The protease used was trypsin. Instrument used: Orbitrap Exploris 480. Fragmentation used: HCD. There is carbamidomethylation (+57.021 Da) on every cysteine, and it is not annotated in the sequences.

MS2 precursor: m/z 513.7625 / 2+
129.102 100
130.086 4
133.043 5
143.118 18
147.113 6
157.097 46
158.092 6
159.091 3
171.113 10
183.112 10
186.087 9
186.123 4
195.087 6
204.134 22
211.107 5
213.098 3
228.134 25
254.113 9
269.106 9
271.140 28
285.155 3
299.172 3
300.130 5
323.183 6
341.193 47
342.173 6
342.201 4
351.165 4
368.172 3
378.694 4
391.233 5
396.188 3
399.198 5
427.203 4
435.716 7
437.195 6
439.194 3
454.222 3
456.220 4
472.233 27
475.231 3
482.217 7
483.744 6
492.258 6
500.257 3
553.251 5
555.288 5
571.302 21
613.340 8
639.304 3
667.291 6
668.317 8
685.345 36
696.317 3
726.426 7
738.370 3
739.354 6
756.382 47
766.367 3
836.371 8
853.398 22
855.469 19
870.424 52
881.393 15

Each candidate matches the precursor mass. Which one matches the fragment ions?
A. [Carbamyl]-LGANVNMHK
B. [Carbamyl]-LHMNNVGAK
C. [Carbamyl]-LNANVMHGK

The answer is C.

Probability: 0.85
Assignments:
y1 147.113
y2 204.134
y3 341.193
y4 472.233
y5 571.302
y6 685.345
y7 756.382
y7^2+ 378.694
y8 870.424
y8^2+ 435.716
b1 157.097
b2 271.140
b3 342.173
b4 456.220
b5 555.288
y1-NH3 130.086
y2-H2O 186.123
y3-H2O 323.183
y4-H2O 454.222
y7-NH3 739.354
y8-NH3 853.398
y8-NH3^2+ 427.203
b2-NH3 254.113
b4-NH3 439.194
b6-H2O 668.317
a1 129.102
internal-NA-CO 158.092
internal-NA 186.087
internal-HG 195.087
internal-MH 269.106
internal-ANV 285.155
internal-NAN 300.130
internal-VMH 368.172
internal-NANV 399.198
internal-NVMH 482.217